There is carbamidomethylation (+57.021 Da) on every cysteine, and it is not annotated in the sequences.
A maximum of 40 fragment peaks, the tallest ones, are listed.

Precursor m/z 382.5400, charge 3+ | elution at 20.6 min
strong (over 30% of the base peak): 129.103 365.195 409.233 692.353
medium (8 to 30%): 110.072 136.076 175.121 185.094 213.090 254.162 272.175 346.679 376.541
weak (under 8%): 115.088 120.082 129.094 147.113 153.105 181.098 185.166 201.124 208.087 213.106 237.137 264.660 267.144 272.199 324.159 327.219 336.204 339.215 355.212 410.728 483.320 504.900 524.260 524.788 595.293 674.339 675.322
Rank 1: PDLKPADHPR (confidence 90%)
Mods: none
Monoisotopic mass: 1144.5989 Da
Explained intensity: 55%
Cleavages seen: 9 of 9
Protein match: Protein C-mannosyl-transferase DPY19L3 (DPY19L3, Q6ZPD9)
Residues: 673-682
Organism: Homo sapiens
Observed mass: 1144.598 Da
Interpreted peaks: {"y1": 175.121, "y2": 272.175, "y3": 409.233, "y4": 524.260, "y5": 595.293, "y6": 692.353, "y6 2+": 346.679, "y7 2+": 410.728, "y9 2+": 524.788, "b2": 213.090, "y2-H2O": 254.162, "y6-H2O": 674.339, "y6-NH3": 675.322, "a2": 185.094, "prec-H2O 3+": 376.541, "Imm-H": 110.072}

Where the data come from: The sample under study is from Homo sapiens. Acquired with HCD fragmentation.